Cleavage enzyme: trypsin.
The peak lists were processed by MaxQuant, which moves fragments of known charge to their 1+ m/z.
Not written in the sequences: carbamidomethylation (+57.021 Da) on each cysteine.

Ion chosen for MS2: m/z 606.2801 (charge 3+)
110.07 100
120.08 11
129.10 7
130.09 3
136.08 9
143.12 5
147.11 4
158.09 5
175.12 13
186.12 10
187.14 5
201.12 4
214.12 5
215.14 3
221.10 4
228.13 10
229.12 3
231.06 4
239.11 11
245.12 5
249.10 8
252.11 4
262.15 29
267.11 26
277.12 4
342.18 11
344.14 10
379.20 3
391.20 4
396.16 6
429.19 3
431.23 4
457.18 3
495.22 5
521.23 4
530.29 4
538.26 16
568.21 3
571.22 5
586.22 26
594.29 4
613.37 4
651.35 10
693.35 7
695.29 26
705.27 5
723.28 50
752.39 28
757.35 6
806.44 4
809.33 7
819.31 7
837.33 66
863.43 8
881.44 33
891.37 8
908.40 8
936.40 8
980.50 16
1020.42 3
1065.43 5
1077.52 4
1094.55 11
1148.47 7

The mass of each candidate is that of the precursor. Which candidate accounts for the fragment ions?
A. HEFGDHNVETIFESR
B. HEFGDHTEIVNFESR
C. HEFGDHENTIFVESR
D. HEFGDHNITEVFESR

Selected: A, HEFGDHNVETIFESR. Matched b and y ions stand at 15 for A, 8 for B, 7 for C and 10 for D.

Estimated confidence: almost certain
Marked peaks:
110.07,imm. H
837.33,b7+
723.28,b6+
881.44,y7+
262.15,y2+
752.39,y6+
695.29,a6+
267.11,b2+
586.22,b5+
538.26,y4+
980.50,y8+
175.12,y1+
120.08,imm. F
239.11,a2+
1094.55,y9+
651.35,y5+
186.12,NV-CO internal
908.40,a8+
936.40,b8+
249.10,b2-H2O+
863.43,y7-H2O+
819.31,b7-H2O+
1148.47,b10-H2O+
809.33,a7+
396.16,b3-H2O+
214.12,NV internal
705.27,b6-H2O+
245.12,y2-NH3+
1065.43,b9+
158.09,y1-NH3+
187.14,TI-CO internal
277.12,EF internal
252.11,HN internal
1077.52,y9-NH3+
391.20,y3+
201.12,VE-CO internal
521.23,y4-NH3+
215.14,TI internal
568.21,b5-H2O+
229.12,VE internal